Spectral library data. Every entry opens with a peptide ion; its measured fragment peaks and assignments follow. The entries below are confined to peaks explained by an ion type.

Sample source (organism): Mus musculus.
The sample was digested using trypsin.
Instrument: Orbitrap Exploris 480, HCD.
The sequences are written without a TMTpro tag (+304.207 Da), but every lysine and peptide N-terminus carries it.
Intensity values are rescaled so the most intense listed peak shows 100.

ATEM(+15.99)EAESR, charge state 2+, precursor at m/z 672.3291
    158.093=6 [y1-NH3]
    175.120=10 [y1]
    245.126=5 [y2-NH3]
    262.152=26 [y2]
    376.254=6 [b1]
    462.233=14 [y4]
    578.350=6 [a3]
    591.275=5 [y5]
    606.344=8 [b3]
    640.329=100 [p-CH4SO++]
    674.313=8 [y6-CH4SO]
    689.383=4 [b4-CH4SO]
    753.382=3 [b4]
    818.425=7 [b5-CH4SO]
    904.405=4 [y8-CH4SO]
    1018.509=6 [b7-CH4SO]
Confidence: very high

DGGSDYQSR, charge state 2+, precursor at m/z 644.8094
    136.076=30 [imm(Y)]
    158.093=12 [y1-NH3]
    175.120=30 [y1]
    245.126=10 [y2-NH3]
    262.152=7 [y2]
    292.131=7 [int(YQ)]
    390.212=6 [y3]
    420.244=9 [b1]
    553.275=96 [y4]
    668.302=5 [y5]
    736.346=66 [b5]
    869.378=100 [y8]
    899.415=12 [b6]
    999.473=5 [a7]
    1027.472=8 [b7]
Confidence: very high

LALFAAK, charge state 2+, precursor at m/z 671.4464
    120.082=100 [imm(F)]
    305.216=58 [tag ion]
    390.306=21 [a1]
    418.301=62 [b1]
    451.323=73 [y1]
    489.339=33 [b2]
    602.424=24 [b3]
    749.492=17 [b4]
    820.532=18 [b5]
    924.590=16 [y6]
Confidence: high

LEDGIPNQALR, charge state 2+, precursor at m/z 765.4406
    175.120=31 [y1]
    305.216=14 [tag ion]
    340.164=14 [int(PNQ)]
    411.201=11 [int(PNQA)]
    418.302=12 [b1]
    524.286=9 [int(PNQAL)]
    662.374=17 [b3]
    681.372=20 [y6-NH3]
    698.398=22 [y6]
    719.395=21 [b4]
    804.485=11 [a5]
    832.479=30 [b5]
    868.505=100 [y8]
    983.533=11 [y9]
    1112.578=12 [y10]
Confidence: very high